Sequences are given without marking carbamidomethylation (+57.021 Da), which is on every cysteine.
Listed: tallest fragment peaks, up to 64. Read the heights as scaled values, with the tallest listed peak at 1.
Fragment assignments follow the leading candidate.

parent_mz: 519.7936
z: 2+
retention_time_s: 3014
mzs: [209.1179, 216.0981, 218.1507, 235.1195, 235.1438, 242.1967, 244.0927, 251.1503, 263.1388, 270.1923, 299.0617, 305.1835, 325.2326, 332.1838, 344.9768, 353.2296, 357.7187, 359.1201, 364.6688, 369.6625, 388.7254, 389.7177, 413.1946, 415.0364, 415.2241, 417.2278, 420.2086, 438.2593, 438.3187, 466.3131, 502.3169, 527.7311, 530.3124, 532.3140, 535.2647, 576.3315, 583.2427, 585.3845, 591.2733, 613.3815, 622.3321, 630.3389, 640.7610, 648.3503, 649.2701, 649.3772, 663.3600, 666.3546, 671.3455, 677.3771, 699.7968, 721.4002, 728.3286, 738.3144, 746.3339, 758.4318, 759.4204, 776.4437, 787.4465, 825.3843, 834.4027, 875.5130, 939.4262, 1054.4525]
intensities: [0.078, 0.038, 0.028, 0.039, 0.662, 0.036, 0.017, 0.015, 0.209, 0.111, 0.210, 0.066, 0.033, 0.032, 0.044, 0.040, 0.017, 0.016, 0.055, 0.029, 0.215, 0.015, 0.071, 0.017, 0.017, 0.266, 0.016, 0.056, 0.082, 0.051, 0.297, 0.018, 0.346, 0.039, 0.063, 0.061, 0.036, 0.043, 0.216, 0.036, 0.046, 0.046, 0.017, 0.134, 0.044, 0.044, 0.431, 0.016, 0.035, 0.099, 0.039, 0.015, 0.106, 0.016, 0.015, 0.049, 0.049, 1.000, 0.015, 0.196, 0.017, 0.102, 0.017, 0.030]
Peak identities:
576.3315  y4
663.3600  y5
332.1838  y5^2+
776.4437  y6
388.7254  y6^2+
875.5130  y7
438.2593  y7^2+
263.1388  b2
758.4318  y6-18
759.4204  y6-17
235.1438  a2
Plausible peptides:
1. YVLSCLRK (high)
Mods: only the fixed ones; Molecular formula: C46H79N13O12S; Calculated mass: 1037.5692 Da; Backbone bonds with an ion: 4 of 7; Source protein: Bromodomain-containing protein 2 (BRD2, P25440); Organism: Homo sapiens; Order taken from the database: C5-K8
Probable co-eluting peptide: RIM(+15.99)LFTNEDNPHGNDSAK, charge 4, m/z 519.50; its peaks: y2 218.1507, b2 270.1923, y3 305.1835, b3 417.2278, y4 420.2086, b4 530.3124, y6 591.2733, b5 677.3771, y7 728.3286, y8 825.3843, y9 939.4262, y10 1054.4525

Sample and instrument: The sample is from Homo sapiens. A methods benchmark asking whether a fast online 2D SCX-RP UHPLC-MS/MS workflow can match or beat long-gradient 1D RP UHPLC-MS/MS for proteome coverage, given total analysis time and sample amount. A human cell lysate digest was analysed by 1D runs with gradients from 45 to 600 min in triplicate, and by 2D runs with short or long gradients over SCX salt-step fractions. Sample conditions: run type: fraction series; material: cell lysate tryptic digest; method: 2D SCX-RP UHPLC-MS/MS, long gradients; fraction: SCX 100 mM salt step. The protease used was trypsin. Fragmentation was carried out by HCD.